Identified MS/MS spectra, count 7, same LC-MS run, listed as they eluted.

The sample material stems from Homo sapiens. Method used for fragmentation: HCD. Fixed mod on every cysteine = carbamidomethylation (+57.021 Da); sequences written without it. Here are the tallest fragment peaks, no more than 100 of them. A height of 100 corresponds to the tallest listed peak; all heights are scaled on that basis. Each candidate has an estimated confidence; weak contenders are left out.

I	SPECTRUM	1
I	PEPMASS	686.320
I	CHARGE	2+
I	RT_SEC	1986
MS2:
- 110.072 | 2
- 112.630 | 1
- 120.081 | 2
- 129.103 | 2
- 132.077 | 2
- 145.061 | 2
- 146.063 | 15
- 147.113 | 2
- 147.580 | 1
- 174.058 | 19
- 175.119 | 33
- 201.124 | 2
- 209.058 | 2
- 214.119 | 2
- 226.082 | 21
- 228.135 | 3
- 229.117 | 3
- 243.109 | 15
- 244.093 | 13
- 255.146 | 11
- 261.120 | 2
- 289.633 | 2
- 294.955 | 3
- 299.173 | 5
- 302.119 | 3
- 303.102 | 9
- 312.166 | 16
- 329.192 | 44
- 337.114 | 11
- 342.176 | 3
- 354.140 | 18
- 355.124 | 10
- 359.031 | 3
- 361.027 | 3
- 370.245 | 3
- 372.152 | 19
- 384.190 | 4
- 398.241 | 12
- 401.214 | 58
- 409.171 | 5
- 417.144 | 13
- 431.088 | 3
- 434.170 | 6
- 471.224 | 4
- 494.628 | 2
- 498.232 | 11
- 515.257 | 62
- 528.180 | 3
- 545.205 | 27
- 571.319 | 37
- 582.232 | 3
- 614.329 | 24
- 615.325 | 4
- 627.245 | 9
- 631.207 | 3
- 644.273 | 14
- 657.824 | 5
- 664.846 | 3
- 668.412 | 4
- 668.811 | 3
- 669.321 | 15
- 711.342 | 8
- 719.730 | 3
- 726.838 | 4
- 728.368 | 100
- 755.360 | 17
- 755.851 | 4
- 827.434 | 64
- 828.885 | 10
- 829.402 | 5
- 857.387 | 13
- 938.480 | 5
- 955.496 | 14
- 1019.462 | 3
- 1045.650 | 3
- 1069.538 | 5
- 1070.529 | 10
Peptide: [Carbamyl]-MQNQVNVNPER [90%]
Formula: C54H90N20O20S; Theoretical neutral mass: 1370.6361 Da; Matched intensity: 47%; Organism: Homo sapiens; Order not fixed by the main ion series: M1-Q2, P9-E10
What each peak is: y(6) = 728.368, y(7) = 827.434, y(4) = 515.257, y(3) = 401.214, y(1) = 175.119, y(5) = 614.329, int. QN = 243.109, y(8) = 955.496, b(7) = 857.387, y(4)-NH3 = 498.232, y(6)-NH3 = 711.342, a(7) = 829.402, y(9) = 1069.538, y(3)-NH3 = 384.190, int. NQV = 342.176, int. QV = 228.135, int. VN = 214.119

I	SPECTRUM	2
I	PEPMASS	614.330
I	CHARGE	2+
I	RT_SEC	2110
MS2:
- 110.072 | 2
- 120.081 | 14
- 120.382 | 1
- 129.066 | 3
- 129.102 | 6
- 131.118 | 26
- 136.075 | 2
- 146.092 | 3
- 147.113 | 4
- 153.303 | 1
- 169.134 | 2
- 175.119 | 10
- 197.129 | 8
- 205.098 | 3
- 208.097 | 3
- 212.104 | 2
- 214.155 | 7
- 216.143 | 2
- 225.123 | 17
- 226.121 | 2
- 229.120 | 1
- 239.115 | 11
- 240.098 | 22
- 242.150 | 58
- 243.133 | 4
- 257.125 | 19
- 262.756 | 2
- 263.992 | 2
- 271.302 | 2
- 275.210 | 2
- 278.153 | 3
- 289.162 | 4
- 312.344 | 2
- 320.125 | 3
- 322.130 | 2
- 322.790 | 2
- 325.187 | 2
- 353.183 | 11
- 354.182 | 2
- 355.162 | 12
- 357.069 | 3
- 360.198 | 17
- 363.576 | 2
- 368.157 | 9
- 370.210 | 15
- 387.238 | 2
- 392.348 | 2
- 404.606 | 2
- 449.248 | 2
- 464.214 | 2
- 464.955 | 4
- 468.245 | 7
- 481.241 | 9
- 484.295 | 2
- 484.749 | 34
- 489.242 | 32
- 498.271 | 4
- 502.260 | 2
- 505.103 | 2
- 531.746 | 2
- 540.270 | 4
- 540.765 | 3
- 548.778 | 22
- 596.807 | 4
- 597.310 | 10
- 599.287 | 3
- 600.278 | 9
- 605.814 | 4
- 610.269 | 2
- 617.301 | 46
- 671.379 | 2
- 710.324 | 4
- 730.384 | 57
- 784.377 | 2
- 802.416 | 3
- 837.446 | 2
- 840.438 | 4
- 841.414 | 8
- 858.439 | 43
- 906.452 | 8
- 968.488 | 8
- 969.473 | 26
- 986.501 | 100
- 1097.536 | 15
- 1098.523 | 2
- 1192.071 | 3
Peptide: LQQQLQEANR [90%]
Formula: C50H86N18O18; Theoretical neutral mass: 1226.6367 Da; Matched intensity: 70%; Organism: Homo sapiens; Order not fixed by the main ion series: L1-Q2
What each peak is: y(8) = 986.501, b(2) = 242.150, y(6) = 730.384, y(5) = 617.301, y(7) = 858.439, y(8)-H2O++ = 484.749, y(4) = 489.242, y(8)-NH3 = 969.473, y(9)-H2O++ = 548.778, int. QQ = 257.125, b(2)-NH3 = 225.123, y(3) = 360.198, b(3) = 370.210, y(9)-NH3 = 1097.536, b(3)-NH3 = 353.183, y(1) = 175.119, y(5)-NH3 = 600.278, b(4)-NH3 = 481.241, y(8)-H2O = 968.488, y(7)-NH3 = 841.414, a(2) = 214.155, b(4) = 498.271, y(2) = 289.162, parent-NH3++ = 605.814, y(7)-H2O = 840.438, y(5)-H2O = 599.287

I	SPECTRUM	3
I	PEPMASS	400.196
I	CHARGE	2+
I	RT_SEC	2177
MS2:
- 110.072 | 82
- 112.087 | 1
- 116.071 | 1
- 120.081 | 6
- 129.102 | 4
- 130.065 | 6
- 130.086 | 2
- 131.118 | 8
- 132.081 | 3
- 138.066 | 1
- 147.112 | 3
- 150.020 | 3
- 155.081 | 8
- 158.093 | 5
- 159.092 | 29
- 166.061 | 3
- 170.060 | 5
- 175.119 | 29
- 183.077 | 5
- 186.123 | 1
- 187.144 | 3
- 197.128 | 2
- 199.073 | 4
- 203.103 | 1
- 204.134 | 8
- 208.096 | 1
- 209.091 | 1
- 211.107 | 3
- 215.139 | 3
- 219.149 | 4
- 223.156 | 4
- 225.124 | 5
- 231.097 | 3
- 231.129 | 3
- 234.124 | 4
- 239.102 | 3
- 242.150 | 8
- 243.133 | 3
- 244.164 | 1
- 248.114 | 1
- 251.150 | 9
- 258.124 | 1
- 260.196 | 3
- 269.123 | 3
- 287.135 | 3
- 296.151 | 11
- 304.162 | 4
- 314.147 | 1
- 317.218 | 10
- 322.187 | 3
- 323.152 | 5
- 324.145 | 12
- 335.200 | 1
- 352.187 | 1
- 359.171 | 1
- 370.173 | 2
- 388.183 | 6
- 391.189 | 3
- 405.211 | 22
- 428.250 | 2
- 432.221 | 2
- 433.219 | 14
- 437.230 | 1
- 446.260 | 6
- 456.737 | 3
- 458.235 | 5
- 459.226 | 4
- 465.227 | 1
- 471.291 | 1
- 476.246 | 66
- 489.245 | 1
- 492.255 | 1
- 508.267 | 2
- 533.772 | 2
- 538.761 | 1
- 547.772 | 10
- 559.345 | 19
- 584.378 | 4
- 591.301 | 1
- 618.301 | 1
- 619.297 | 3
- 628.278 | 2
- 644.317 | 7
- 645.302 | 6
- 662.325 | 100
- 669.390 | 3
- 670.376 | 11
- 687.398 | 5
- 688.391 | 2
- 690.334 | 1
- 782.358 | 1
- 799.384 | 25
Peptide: HWATER [99%]
Formula: C35H50N12O10; Theoretical neutral mass: 798.3773 Da; Matched intensity: 62%; Organism: Homo sapiens; Order not fixed by the main ion series: none
What each peak is: y(5) = 662.325, H immonium = 110.072, y(4) = 476.246, y(1) = 175.119, W immonium = 159.092, parent = 799.384, y(3) = 405.211, b(2) = 324.145, a(2) = 296.151, y(5)-H2O = 644.317, y(5)-NH3 = 645.302, y(3)-NH3 = 388.183, y(4)-H2O = 458.235, y(5)-NH3++ = 323.152, y(1)-NH3 = 158.093, y(2) = 304.162, parent-H2O++ = 391.189, int. TE = 231.097, y(2)-NH3 = 287.135, int. WA = 258.124, R-NH3 immonium = 112.087, int. WAT = 359.171, int. TE-CO = 203.103

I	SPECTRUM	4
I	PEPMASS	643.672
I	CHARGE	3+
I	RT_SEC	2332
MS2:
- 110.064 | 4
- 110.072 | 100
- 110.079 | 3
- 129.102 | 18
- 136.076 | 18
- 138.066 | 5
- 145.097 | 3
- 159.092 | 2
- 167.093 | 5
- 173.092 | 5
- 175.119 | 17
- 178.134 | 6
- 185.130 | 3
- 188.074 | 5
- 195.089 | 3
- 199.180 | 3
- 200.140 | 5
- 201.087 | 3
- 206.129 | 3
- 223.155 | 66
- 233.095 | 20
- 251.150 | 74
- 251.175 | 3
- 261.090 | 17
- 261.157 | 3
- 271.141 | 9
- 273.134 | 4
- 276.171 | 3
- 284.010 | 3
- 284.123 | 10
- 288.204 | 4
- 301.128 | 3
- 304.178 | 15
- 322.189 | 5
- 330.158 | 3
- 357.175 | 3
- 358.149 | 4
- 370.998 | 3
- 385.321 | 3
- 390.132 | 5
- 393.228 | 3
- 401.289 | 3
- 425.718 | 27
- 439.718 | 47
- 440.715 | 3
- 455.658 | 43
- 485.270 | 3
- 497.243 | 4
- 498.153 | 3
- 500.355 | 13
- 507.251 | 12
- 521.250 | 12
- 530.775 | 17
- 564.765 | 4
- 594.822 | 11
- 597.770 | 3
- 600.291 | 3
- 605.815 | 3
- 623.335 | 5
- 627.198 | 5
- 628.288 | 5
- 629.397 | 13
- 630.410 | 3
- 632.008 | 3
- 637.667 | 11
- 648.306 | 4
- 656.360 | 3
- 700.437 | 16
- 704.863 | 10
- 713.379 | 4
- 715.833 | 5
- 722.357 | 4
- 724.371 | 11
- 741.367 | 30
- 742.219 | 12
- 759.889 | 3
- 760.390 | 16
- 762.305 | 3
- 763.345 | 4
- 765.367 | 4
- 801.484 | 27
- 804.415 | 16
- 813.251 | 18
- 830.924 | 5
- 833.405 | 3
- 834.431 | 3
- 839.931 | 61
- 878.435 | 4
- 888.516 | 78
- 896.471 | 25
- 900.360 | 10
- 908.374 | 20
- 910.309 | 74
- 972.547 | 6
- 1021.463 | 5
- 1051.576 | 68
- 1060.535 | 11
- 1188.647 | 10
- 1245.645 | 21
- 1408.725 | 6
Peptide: HLAAQYGHYSTAEVLLR [99%]
Formula: C87H133N25O25; Theoretical neutral mass: 1927.9904 Da; Matched intensity: 65%; Organism: Homo sapiens; Order not fixed by the main ion series: none
What each peak is: H immonium = 110.072, y(8) = 888.516, b(2) = 251.150, y(9) = 1051.576, a(2) = 223.155, y(15)++ = 839.931, b(8)++ = 439.718, b(7) = 741.367, y(7) = 801.484, y(16)++ = 896.471, y(11) = 1245.645, Y immonium = 136.076, y(1) = 175.119, y(13)-NH3++ = 760.390, y(14)++ = 804.415, y(6) = 700.437, b(3)-H2O = 304.178, y(4) = 500.355, y(5) = 629.397, b(9)++ = 521.250, parent-H2O+++ = 637.667, y(10)++ = 594.822, y(12)++ = 704.863, y(10) = 1188.647, int. AAQ = 271.141, y(12) = 1408.725, y(15)-H2O++ = 830.924, y(11)++ = 623.335, int. TA = 173.092, b(3) = 322.189, int. GH-CO = 167.093, a(7) = 713.379, b(10)++ = 564.765, y(2) = 288.204, int. HY-CO = 273.134, int. YGH = 358.149, b(8) = 878.435, y(13)-H2O++ = 759.889, int. GH = 195.089, int. TA-CO = 145.097, b(4) = 393.228, int. LA = 185.130, int. HY = 301.128, y(3) = 401.289, int. AE = 201.087

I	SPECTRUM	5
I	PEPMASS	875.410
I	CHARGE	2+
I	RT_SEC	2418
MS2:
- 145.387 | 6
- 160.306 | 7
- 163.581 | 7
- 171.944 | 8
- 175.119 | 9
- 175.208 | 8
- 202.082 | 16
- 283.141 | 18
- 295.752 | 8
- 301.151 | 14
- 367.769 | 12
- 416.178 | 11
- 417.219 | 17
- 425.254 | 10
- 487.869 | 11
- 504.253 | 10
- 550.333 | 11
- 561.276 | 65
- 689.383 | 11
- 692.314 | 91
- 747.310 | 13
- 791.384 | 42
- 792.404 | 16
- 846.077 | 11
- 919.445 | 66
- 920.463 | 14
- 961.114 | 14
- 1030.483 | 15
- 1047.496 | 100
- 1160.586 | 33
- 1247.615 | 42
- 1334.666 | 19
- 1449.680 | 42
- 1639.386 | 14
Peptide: NSVDSSIQQVMGSGGQR [99%]
Formula: C68H116N24O28S; Theoretical neutral mass: 1748.8112 Da; Matched intensity: 75%; Organism: Homo sapiens; Order not fixed by the main ion series: N1-S2, G14-Q16
What each peak is: y(10) = 1047.496, y(7) = 692.314, y(9) = 919.445, y(6) = 561.276, y(8) = 791.384, y(12) = 1247.615, y(14) = 1449.680, y(11) = 1160.586, b(3)-H2O = 283.141, y(4) = 417.219, b(2) = 202.082, y(10)-NH3 = 1030.483, b(3) = 301.151, b(4) = 416.178, y(5) = 504.253, y(1) = 175.119

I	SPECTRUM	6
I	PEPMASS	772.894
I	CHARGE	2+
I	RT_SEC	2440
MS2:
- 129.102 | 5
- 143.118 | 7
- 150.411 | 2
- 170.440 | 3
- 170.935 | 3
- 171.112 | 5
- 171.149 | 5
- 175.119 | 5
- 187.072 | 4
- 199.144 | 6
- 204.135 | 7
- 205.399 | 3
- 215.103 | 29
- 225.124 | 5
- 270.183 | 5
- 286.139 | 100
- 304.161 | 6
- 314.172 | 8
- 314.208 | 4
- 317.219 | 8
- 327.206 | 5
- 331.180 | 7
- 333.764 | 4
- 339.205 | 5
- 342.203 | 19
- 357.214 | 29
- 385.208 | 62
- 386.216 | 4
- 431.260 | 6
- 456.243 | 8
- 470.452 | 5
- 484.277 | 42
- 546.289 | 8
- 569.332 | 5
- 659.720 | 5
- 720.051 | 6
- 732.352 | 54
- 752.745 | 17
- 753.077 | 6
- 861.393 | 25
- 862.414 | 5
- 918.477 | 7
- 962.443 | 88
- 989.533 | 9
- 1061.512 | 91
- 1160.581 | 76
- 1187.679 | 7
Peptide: VDAVVVTEGELEER [99%]
Formula: C65H109N17O26; Theoretical neutral mass: 1543.7730 Da; Matched intensity: 78%; Organism: Homo sapiens; Order not fixed by the main ion series: V1-D2, G9-E10, L11-E12
What each peak is: b(3) = 286.139, y(9) = 1061.512, y(8) = 962.443, y(10) = 1160.581, b(4) = 385.208, y(6) = 732.352, b(5) = 484.277, b(2) = 215.103, a(4) = 357.214, y(7) = 861.393, y(4) = 546.289, int. AV-CO = 143.118, int. VV = 199.144, y(2) = 304.161, int. VV-CO = 171.149, int. AVV = 270.183, int. AV = 171.112, y(1) = 175.119, int. DA = 187.072

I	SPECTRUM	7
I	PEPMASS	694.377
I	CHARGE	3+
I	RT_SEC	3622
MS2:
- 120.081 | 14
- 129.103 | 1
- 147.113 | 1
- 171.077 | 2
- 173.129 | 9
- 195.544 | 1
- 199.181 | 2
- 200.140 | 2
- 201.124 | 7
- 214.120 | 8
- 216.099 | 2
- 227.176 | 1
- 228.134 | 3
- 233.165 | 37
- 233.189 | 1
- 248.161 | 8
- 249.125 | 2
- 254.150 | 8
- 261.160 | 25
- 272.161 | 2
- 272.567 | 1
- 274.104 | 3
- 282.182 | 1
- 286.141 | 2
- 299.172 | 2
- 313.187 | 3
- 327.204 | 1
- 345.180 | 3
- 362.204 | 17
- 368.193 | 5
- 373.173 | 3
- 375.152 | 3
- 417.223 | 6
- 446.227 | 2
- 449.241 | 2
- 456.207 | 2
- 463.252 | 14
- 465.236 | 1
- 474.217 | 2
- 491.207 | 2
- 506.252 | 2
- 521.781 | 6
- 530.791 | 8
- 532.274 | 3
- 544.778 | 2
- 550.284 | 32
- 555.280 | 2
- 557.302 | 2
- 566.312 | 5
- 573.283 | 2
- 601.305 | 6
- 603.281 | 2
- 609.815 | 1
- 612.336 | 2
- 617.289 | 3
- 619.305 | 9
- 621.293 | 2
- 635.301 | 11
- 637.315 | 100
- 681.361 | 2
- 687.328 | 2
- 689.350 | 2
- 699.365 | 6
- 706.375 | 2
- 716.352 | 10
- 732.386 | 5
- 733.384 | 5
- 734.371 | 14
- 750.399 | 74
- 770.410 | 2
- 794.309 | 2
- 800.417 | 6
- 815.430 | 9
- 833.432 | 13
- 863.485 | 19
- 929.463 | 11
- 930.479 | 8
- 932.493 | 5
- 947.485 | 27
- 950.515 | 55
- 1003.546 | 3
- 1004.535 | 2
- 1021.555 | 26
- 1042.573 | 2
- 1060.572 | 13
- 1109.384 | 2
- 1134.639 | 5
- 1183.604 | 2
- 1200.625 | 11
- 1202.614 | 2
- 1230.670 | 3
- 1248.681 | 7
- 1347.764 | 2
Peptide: IFTSGEVVNLASLISSTNTK [99%]
Formula: C91H153N23O32; Theoretical neutral mass: 2080.1052 Da; Matched intensity: 81%; Organism: Homo sapiens; Order not fixed by the main ion series: I1-F2, G5-E6, T17-N18
What each peak is: y(6) = 637.315, y(7) = 750.399, y(9) = 950.515, a(2) = 233.165, y(5) = 550.284, b(9) = 947.485, y(10) = 1021.555, b(2) = 261.160, y(8) = 863.485, b(3) = 362.204, F immonium = 120.081, y(4) = 463.252, b(7) = 734.371, b(10) = 1060.572, b(12)-H2O = 1200.625, b(6) = 635.301, y(6)-H2O = 619.305, b(8)-H2O = 815.430, int. SL-CO = 173.129, y(2) = 248.161, int. LAS-H2O = 254.150, int. VN = 214.120, int. SL = 201.124, y(12) = 1248.681, y(11) = 1134.639, y(7)-H2O = 732.386, int. VVN = 313.187, int. TSGE = 375.152, y(10)-H2O = 1003.546, int. SGEV = 373.173, y(12)-H2O = 1230.670, int. NL = 228.134, y(3)-NH3 = 345.180, b(6)-H2O = 617.289, int. SGE = 274.104, y(5)-H2O = 532.274, int. NLA = 299.172, int. NL-CO = 200.140, int. LAS = 272.161, int. TN = 216.099, y(10)-NH3 = 1004.535, int. LI-CO = 199.181, int. GEV = 286.141, a(7) = 706.375, int. FT = 249.125, y(4)-NH3 = 446.227, b(4) = 449.241, y(1)-H2O = 129.103, int. VNL = 327.204, y(1) = 147.113, int. LI = 227.176